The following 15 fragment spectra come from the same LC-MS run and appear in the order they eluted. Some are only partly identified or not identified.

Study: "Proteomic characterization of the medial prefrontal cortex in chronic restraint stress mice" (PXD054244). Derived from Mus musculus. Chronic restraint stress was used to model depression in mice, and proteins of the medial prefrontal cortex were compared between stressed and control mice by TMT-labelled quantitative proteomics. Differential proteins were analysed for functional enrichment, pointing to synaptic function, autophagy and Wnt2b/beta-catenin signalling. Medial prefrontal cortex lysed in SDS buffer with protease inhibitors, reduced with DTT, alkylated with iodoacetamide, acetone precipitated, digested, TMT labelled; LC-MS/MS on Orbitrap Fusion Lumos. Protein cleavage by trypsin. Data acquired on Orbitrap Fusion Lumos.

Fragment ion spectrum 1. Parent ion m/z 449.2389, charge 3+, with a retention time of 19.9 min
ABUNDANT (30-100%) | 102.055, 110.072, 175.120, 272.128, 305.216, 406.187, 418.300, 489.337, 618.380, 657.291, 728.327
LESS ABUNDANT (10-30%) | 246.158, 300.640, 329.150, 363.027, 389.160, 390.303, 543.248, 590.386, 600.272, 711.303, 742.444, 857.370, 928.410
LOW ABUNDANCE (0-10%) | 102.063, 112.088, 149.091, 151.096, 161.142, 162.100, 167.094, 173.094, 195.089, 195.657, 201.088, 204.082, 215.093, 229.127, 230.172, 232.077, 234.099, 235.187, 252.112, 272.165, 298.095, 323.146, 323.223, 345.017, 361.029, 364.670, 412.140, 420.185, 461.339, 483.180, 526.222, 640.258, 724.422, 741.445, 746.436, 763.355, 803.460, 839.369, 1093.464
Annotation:
ion	m/z
y1	175.120
y2	246.158
y3	406.187
y4	543.248
y4(2+)	272.128
y5	600.272
y5(2+)	300.640
y6	657.291
y6(2+)	329.150
y7	728.327
y7(2+)	364.670
y8	857.370
y9	928.410
b1	418.300
b2	489.337
b3	618.380
b5	746.436
b6	803.460
y2-17	229.127
y3-17	389.160
y4-17	526.222
y6-17	640.258
y7-17	711.303
y8-18	839.369
y8-18(2+)	420.185
a1	390.303
a2	461.339
a3	590.386
internal GH-28	167.094
internal AE-28	173.094
internal GH	195.089
internal AE	201.088
internal C[Carbamidomethyl]A-28	204.082
internal C[Carbamidomethyl]A	232.077
internal GGH	252.112
internal HC[Carbamidomethyl]	298.095
internal AGGH	323.146
internal GGHC[Carbamidomethyl]	412.140
imm(E)	102.055
imm(H)	110.072
imm(R-17)	112.088
tag ion	305.216
First choice: [TMTpro]-LAEAGGHC[Carbamidomethyl]AR, 0.99
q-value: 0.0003
Species: Mus musculus

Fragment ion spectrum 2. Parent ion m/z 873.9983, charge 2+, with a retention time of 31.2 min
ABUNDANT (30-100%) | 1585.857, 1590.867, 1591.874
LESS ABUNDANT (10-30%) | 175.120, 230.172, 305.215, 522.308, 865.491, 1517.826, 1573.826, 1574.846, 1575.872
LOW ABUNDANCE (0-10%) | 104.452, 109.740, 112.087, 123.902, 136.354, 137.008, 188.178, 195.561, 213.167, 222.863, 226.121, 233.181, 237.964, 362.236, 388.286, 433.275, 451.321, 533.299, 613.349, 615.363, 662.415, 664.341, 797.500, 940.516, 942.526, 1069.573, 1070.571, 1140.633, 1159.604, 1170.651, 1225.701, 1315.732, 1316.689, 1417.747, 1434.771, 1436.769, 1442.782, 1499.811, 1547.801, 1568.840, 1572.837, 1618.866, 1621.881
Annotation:
ion	m/z
y1	175.120
y4	522.308
b1	362.236
b3	533.299
b4	664.341
b6	1225.701
b6(2+)	613.349
p-17(2+)	865.491
imm(R-17)	112.087
tag ion	305.215
First choice: [TMTpro]-GGNMK[TMTpro]EVFTR, 0.90
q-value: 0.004
Species: Mus musculus

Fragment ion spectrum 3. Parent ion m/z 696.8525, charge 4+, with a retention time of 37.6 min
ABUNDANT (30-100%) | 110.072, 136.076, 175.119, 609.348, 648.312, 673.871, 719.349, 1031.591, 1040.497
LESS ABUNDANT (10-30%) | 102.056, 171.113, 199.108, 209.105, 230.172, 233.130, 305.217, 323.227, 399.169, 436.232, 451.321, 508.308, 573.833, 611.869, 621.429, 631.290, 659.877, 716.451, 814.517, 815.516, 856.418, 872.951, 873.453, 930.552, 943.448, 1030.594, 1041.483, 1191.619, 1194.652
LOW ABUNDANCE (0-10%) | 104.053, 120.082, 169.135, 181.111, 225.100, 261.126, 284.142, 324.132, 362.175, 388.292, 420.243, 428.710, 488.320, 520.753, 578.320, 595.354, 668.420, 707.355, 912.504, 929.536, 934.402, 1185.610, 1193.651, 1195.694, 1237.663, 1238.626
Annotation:
ion	m/z
y1	175.119
y3	436.232
y5	648.312
y6	719.349
y7	856.418
y7(2+)	428.710
y8	943.448
y9	1040.497
y9(2+)	520.753
b1	420.243
b3(2+)	508.308
b4(2+)	573.833
b5(2+)	609.348
b6(2+)	673.871
b9(2+)	872.951
y5-17	631.290
internal HA-28	181.111
internal HA	209.105
internal SH	225.100
internal PW	284.142
internal PWD	399.169
imm(E)	102.056
imm(M)	104.053
imm(H)	110.072
imm(F)	120.082
imm(Y)	136.076
tag ion	305.217
b9(2+) M+1	873.453
First choice: [TMTpro]-DK[TMTpro]YMAEPWDPSHAPDNFR, 0.99
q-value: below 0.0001
Species: Mus musculus

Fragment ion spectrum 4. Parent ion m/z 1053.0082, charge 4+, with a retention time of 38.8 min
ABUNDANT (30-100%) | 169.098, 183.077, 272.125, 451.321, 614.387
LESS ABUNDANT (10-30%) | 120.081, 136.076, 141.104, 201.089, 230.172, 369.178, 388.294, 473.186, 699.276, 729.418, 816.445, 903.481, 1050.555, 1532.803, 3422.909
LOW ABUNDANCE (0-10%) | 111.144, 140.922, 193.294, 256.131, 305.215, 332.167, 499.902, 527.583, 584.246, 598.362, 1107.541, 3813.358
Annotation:
ion	m/z
y1	451.321
y2	614.387
y3	729.418
y4	816.445
y5	903.481
y6	1050.555
y12	1532.803
b2	201.089
b3	272.125
b4	369.178
y18-17(2+)	1107.541
b2-18	183.077
internal AP-28	141.104
internal AP	169.098
internal PAS	256.131
internal PEYGH	584.246
internal PEYGHD	699.276
imm(F)	120.081
imm(Y)	136.076
tag ion	305.215
First choice: [Acetyl]-SAAPAYSEDK[TMTpro]GGSAGPGEPEYGHDPASGGIFSSDYK[TMTpro], 0.90
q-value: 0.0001
Species: Mus musculus

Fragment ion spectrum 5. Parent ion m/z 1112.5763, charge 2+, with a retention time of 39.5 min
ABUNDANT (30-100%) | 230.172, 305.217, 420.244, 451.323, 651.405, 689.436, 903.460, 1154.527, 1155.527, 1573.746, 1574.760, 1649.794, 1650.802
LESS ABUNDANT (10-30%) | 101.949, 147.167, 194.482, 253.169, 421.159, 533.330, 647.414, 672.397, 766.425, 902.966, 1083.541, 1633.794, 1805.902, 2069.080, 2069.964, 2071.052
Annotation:
ion	m/z
y1	451.323
y3	651.405
y4	766.425
y11(2+)	902.966
b1	420.244
b2	533.330
b3	689.436
b9	1573.746
b3-17	672.397
internal PYC[Carbamidomethyl]	421.159
tag ion	305.217
b9 M+1	1574.760
First choice: [TMTpro]-DIRPYC[Carbamidomethyl]YWDAEK[TMTpro], 0.99
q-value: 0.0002
Species: Mus musculus

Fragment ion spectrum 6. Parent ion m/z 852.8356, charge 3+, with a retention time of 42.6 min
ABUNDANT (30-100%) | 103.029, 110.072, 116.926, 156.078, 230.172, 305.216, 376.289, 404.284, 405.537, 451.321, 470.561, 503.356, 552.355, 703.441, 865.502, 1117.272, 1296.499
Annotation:
ion	m/z
y1	451.321
y5	865.502
b1	404.284
b2	503.356
b4	703.441
a1	376.289
tag ion	305.216
First choice: [TMTpro]-VVAEWEQIK[TMTpro]PDTTK[TMTpro], 0.90
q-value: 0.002
Species: Mus musculus

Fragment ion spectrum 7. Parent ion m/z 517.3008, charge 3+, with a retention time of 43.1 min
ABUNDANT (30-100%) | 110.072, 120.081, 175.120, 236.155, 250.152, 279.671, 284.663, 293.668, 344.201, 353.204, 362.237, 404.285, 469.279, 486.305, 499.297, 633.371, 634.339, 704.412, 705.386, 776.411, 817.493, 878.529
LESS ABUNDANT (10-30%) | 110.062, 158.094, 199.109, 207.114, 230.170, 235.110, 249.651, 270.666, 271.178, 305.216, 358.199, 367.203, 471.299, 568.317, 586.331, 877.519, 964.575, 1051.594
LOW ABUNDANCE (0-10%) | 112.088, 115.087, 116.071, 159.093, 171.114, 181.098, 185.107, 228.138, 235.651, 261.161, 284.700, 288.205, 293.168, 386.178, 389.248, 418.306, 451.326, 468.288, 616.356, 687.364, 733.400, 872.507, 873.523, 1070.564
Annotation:
ion	m/z
y1	175.120
y2	288.205
y3	389.248
y4	486.305
y5	633.371
y6	704.412
y7	817.493
y9	1051.594
b1	362.237
b2	499.297
b2(2+)	250.152
b3	586.331
b3(2+)	293.668
b4	733.400
b4(2+)	367.203
y1-17	158.094
y2-17	271.178
y4-17	469.279
b3-18	568.317
b3-18(2+)	284.663
b4-18(2+)	358.199
a2	471.299
internal PT-28	171.114
internal PT-18	181.098
internal PT	199.109
internal SF-28	207.114
internal SF	235.110
internal FL	261.161
imm(H)	110.072
imm(R-17)	112.088
imm(F)	120.081
tag ion	305.216
First choice: [TMTpro]-GHSFLAFPTLR, 0.99
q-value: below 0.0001
Species: Mus musculus

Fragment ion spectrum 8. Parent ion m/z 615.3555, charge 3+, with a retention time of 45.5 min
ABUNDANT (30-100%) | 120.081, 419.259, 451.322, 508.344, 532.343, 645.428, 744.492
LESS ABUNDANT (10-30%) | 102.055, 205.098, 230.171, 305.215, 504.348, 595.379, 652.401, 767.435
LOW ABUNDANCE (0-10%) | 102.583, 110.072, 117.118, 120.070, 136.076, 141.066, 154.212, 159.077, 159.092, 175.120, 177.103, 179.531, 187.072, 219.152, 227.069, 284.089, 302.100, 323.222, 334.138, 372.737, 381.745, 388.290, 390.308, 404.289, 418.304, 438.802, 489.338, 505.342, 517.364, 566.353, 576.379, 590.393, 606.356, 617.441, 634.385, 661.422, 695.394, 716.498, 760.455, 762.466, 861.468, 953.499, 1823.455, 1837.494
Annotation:
ion	m/z
y1	451.322
y2	508.344
y3	595.379
y4	652.401
y5	767.435
y7	953.499
b1	419.259
b2	532.343
b3	645.428
b4	744.492
y4-18	634.385
a2	504.348
a3	617.441
a4	716.498
internal GE-28	159.077
internal FG-28	177.103
internal GE	187.072
internal FG	205.098
internal GED-18	284.089
internal GED	302.100
internal FGE	334.138
imm(E)	102.055
imm(F)	120.081
tag ion	305.215
First choice: [TMTpro]-NILVFGEDGSGK[TMTpro], 0.99
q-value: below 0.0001
Species: Mus musculus

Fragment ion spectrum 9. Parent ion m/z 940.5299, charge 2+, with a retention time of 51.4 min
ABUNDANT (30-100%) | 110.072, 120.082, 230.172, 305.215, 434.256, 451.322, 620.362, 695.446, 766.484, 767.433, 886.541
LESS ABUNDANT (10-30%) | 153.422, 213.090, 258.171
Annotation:
ion	m/z
y1	451.322
y3	695.446
y4	766.484
b1	434.256
b3	620.362
b4	767.433
imm(F)	120.082
tag ion	305.215
First choice: [TMTpro]-ESVFFAEAPFK[TMTpro], 0.99
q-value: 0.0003
Species: Mus musculus

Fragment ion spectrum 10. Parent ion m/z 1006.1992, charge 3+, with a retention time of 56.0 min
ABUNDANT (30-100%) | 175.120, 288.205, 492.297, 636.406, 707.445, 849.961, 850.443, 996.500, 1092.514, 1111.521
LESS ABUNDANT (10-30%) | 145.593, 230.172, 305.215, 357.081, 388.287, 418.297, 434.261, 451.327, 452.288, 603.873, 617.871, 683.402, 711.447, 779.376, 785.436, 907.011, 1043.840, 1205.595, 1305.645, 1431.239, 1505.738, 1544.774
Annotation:
ion	m/z
y1	175.120
y2	288.205
y7	779.376
y10	1092.514
y11	1205.595
b1	434.261
b6(2+)	617.871
b9(2+)	785.436
b10(2+)	849.961
tag ion	305.215
First choice: [TMTpro]-EK[TMTpro]PSPSMFGELLQNASTMGDLR, 0.90
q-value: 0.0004
Species: Mus musculus

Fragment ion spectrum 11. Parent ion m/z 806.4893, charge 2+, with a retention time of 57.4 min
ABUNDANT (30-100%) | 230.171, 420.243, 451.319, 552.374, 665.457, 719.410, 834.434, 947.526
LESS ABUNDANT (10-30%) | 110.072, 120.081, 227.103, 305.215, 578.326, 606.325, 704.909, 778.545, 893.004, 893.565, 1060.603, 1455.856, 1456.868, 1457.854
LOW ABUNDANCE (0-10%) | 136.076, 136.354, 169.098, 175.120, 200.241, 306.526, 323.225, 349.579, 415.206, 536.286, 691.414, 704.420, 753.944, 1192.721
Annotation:
ion	m/z
y1	451.319
y2	552.374
y3	665.457
y4	778.545
y5	893.565
y7	1192.721
b1	420.243
b2	606.325
b3	719.410
b4	834.434
b5	947.526
b6	1060.603
a2	578.326
a3	691.414
tag ion	305.215
First choice: [TMTpro]-DWIDILTK[TMTpro], 0.99
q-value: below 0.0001
Species: Mus musculus

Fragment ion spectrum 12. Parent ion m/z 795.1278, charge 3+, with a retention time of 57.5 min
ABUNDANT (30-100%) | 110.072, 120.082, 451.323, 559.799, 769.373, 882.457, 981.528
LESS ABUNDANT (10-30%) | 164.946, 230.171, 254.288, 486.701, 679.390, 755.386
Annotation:
ion	m/z
y1	451.323
b4	769.373
b5	882.457
b6	981.528
b7(2+)	559.799
imm(H)	110.072
imm(F)	120.082
First choice: [TMTpro]-FDDSLVHINIFLVDK[TMTpro], 0.90
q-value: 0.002
Species: Mus musculus

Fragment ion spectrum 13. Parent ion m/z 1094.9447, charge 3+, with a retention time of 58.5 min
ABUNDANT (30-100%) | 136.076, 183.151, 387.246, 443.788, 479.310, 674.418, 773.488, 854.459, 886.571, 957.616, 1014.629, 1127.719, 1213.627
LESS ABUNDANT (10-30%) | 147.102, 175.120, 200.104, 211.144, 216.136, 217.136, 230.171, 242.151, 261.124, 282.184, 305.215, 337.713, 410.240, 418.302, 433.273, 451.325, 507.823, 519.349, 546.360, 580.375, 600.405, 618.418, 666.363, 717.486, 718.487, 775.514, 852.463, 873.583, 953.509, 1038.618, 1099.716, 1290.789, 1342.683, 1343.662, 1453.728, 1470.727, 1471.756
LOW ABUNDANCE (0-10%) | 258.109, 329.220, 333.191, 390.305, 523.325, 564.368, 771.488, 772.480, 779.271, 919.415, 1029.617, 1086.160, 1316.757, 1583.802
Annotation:
ion	m/z
y1	175.120
y3	333.191
y6	666.363
y8	852.463
y9	953.509
y11	1213.627
y12	1342.683
y13	1470.727
y14	1583.802
b1	433.273
b2	546.360
b3	674.418
b4	773.488
b5	886.571
b6	957.616
b7	1014.629
b8	1127.719
b9	1290.789
a8	1099.716
internal PI-28	183.151
internal AQ	200.104
internal PI	211.144
internal LQ	242.151
internal QE	258.109
internal YP	261.124
internal PIA	282.184
internal PIAQ	410.240
internal PIAQI	523.325
imm(Y)	136.076
tag ion	305.215
First choice: [TMTpro]-QLQVLAGIYPIAQIQEPYTSVGYLASR, 0.99
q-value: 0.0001
Species: Mus musculus

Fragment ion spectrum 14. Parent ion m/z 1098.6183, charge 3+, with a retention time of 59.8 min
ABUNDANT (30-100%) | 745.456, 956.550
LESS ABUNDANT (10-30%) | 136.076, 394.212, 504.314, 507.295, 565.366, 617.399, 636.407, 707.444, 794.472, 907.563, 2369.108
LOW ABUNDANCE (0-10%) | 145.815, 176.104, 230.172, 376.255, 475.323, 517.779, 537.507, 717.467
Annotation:
ion	m/z
y3	565.366
y4	636.407
y5	707.444
y6	794.472
y7	907.563
b1	376.255
b2	504.314
b3	617.399
b4	745.456
b6	956.550
a4	717.467
internal PPAQ	394.212
internal PPAQL	507.295
imm(Y)	136.076
First choice: [TMTpro]-AQLQPNPPAQLASYEFDVLISAAGGK[TMTpro], 0.90
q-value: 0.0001
Species: Mus musculus

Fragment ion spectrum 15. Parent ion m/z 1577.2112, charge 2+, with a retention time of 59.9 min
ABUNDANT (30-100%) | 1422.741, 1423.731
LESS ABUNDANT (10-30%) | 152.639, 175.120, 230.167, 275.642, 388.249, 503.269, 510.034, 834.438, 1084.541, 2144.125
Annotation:
ion	m/z
y1	175.120
y4	503.269
y7	834.438
y9	1084.541
y12	1422.741
First choice: [TMTpro]-TQTDFNDMEDDDPQISYMISAWAR, 0.60